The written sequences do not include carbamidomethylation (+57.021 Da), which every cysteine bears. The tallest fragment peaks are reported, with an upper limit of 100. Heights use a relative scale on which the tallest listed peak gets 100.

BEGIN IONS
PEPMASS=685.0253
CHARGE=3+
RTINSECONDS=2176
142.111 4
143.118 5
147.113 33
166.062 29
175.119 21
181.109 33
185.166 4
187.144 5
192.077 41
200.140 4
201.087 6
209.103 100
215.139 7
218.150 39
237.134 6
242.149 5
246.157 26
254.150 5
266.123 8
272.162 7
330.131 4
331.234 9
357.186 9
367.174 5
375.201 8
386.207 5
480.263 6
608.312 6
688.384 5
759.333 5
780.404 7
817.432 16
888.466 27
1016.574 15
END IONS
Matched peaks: 147.11 y1, 218.15 y2, 331.23 y3, 688.38 y6, 817.43 y7, 888.47 y8, 1016.57 y9, 209.10 b2, 266.12 b3, 367.17 b4, 480.26 b5, 608.31 b6, 780.40 b8, 200.14 y2-H2O, 181.11 a2, 187.14 TL-CO internal, 201.09 AE internal, 215.14 TL internal, 242.15 LQ internal, 254.15 GTL-H2O internal, 272.16 GTL internal, 330.13 AEE internal
Proposed sequence: AHGTLQTAEQKAEEVEIAK [99%]
Chemical formula: C87H145N25O32
Mass error: +2.6 ppm
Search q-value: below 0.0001
From protein: ATP-dependent Clp protease ATP-binding subunit ClpX (clpX, A0ACD4B9Y7)
Order taken from the database: A1-H2, T7-A8, E9-Q10, E14-E16

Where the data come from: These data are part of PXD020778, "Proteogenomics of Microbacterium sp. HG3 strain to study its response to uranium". Derived from Microbacterium sp. Sample conditions: strain: HG3. The peptides come from proteins digested with trypsin. Which instrument? Q Exactive HF.